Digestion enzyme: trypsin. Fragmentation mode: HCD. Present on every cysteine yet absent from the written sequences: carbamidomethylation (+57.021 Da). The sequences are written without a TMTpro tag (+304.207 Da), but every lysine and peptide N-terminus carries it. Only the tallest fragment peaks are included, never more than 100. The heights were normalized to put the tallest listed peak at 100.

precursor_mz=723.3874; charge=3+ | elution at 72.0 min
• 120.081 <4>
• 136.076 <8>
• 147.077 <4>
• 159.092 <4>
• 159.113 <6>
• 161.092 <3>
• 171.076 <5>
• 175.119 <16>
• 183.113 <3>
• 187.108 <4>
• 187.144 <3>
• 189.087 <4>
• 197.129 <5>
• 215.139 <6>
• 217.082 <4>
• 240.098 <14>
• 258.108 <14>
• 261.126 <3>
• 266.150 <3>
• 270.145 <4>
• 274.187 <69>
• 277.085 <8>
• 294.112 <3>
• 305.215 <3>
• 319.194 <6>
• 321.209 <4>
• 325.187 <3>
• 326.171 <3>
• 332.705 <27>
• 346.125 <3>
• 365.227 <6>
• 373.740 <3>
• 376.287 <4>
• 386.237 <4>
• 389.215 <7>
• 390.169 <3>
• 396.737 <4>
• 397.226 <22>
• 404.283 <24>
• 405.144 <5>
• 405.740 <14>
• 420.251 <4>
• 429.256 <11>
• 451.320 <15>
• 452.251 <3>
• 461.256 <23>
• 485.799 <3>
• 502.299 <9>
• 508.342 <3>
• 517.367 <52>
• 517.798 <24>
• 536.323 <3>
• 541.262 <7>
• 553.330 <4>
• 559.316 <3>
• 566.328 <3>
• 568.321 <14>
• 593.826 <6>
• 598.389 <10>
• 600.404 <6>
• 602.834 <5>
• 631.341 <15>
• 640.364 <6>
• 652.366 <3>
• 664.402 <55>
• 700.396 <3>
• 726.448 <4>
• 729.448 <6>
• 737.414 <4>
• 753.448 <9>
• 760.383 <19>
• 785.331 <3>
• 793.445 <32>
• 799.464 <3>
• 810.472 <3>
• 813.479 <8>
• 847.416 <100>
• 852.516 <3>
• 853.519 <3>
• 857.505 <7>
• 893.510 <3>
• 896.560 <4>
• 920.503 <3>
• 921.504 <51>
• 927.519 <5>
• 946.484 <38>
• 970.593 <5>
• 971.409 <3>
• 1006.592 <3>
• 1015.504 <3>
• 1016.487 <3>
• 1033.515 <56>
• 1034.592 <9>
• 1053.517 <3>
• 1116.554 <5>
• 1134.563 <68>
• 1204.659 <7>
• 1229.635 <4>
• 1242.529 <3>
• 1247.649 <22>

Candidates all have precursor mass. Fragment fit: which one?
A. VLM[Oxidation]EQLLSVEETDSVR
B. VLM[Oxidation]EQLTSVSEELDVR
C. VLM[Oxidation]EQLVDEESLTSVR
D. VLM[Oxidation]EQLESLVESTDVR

Answer: B

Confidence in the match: almost certain, 99%
Peak labels: 159.113: internal SV-CO; 161.092: internal TS-CO; 171.076: internal TS-H2O; 175.119: y1; 187.108: internal SV; 187.144: internal LT-CO; 189.087: internal TS; 197.129: internal LT-H2O; 215.139: internal LT; 217.082: internal SE; 240.098: internal EQ-H2O; 258.108: internal EQ; 261.126: internal LM[Oxidation]; 274.187: y2; 277.085: internal M[Oxidation]E; 305.215: whole tag; 346.125: internal SEE; 376.287: a1; 389.215: y3; 390.169: internal LM[Oxidation]E; 404.283: b1; 405.144: internal M[Oxidation]EQ; 502.299: y4; 517.367: b2; 600.404: b3-CH4SO; 631.341: y5; 664.402: b3; 729.448: b4-CH4SO; 760.383: y6; 793.445: b4; 847.416: y7; 857.505: b5-CH4SO; 893.510: a5; 921.504: b5; 946.484: y8; 970.593: b6-CH4SO; 1006.592: a6; 1015.504: y9-H2O; 1016.487: y9-NH3; 1033.515: y9; 1034.592: b6; 1116.554: y10-H2O; 1134.563: y10; 1204.659: b8-H2O; 1229.635: y11-H2O; 1247.649: y11